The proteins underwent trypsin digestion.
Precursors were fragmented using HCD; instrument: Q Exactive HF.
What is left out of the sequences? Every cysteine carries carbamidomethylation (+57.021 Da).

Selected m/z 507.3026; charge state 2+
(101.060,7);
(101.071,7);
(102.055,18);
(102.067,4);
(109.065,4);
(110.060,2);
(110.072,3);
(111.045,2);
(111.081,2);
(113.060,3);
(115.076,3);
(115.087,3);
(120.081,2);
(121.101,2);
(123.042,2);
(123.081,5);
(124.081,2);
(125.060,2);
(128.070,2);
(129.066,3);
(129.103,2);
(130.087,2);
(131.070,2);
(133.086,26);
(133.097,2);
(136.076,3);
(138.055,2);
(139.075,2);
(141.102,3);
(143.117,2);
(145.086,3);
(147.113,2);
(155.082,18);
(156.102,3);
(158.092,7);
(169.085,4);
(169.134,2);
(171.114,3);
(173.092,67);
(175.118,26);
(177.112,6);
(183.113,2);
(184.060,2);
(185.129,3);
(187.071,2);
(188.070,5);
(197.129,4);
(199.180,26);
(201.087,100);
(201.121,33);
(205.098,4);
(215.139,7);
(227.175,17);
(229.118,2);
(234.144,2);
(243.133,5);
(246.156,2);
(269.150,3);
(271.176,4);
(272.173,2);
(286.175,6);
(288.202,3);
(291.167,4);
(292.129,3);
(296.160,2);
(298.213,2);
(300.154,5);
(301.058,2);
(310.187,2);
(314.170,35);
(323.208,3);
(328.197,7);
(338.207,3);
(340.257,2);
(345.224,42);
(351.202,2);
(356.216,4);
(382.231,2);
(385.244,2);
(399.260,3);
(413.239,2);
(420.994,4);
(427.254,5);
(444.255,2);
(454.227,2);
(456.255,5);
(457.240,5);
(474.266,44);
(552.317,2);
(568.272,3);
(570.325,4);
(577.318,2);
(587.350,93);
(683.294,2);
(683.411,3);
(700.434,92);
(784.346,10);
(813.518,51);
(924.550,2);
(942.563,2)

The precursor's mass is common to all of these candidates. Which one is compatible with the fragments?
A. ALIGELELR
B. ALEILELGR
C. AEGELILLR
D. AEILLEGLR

Option D. Count of matched b and y ions: 5 for A, 9 for B, 5 for C and 11 for D.

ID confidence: 99%
Fragment matches:
immonium E	102.055
int GL-CO	143.117
y1-NH3	158.092
int GL	171.114
a2	173.092
y1	175.118
int EG	187.071
int IL-CO	199.180
b2	201.087
int EI-CO	215.139
int IL	227.175
int EI	243.133
y2-NH3	271.176
a3	286.175
y2	288.202
b3-H2O	296.160
int LEG	300.154
b3	314.170
y3-NH3	328.197
int EIL-H2O	338.207
int ILL	340.257
y3	345.224
int EIL	356.216
a4	399.260
int LLEG	413.239
b4	427.254
y4-H2O	456.255
y4-NH3	457.240
y4	474.266
y5-NH3	570.325
y5	587.350
y6-NH3	683.411
y6	700.434
y7	813.518
y8-H2O	924.550
y8	942.563